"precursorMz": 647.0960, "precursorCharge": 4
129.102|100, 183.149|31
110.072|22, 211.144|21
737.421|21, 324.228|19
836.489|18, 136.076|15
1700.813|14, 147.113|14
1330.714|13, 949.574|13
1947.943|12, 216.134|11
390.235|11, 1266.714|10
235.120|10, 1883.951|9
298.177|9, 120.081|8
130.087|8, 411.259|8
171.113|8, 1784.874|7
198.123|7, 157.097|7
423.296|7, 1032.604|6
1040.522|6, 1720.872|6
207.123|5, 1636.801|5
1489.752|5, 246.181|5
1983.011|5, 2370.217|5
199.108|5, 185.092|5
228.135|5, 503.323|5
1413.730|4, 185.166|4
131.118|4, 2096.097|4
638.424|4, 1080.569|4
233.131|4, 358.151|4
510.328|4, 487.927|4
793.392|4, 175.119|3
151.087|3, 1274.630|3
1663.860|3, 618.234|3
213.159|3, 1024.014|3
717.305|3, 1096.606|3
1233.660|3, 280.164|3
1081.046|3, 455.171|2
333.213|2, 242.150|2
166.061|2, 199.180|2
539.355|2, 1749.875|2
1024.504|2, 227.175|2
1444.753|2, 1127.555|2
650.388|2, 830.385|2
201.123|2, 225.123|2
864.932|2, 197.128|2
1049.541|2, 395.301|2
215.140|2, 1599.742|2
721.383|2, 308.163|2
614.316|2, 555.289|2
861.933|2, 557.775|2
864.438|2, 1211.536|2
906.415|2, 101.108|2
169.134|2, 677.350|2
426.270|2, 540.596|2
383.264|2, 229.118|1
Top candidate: KSPILVYGHMEPHM[Oxidation]IVSFLGSVK, 98%
Modifications: oxidation on M14 | Elemental formula: C119H189N29O31S2 | Calculated mass: 2584.3546 Da | Matched intensity: 67% | Bonds covered: 19 of 22 | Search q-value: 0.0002 | From protein: D-alanine--D-alanyl carrier protein ligase (dltA, P39581) | Residues: 52-74 | Protein's organism: Bacillus subtilis | Measured neutral mass: 2584.355 Da | Order not shown by the fragments: K1-S2, H9-E11
Peak annotations: 101.108 (a1), 110.072 (imm. H), 120.081 (imm. F), 129.102 (y1-18), 130.087 (y1-17), 136.076 (imm. Y), 147.113 (y1), 157.097 (b3^2), 198.123 (b2-18), 199.108 (b2-17), 216.134 (b2), 246.181 (y2), 280.164 (int SPI-18), 298.177 (int SPI), 324.228 (int PIL), 333.213 (y3), 358.151 (int YGH), 390.235 (y4), 411.259 (int SPIL), 423.296 (int PILV), 426.270 (b4), 455.171 (int GHME), 503.323 (y5), 539.355 (b5), 555.289 (b10-17^2), 638.424 (b6), 650.388 (y6), 721.383 (y13-18^2), 737.421 (y7), 836.489 (y8), 864.438 (y15^2), 949.574 (y9), 1024.014 (y18^2), 1032.604 (y10-64), 1096.606 (y10), 1233.660 (y11), 1266.714 (y12-64), 1330.714 (y12), 1489.752 (b13), 1636.801 (b14), 1663.860 (y15-64), 1749.875 (b15), 1784.874 (y16), 1883.951 (y17-64), 1947.943 (y17), 1983.011 (y18-64), 2096.097 (y19-64), 2370.217 (y21)

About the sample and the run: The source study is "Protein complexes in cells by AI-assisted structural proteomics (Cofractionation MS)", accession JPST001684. The specimen is from Bacillus subtilis subsp. subtilis str. 168. Recorded for this sample: strain: 168. The protein sample was treated with trypsin for digestion. Instrument | Q Exactive.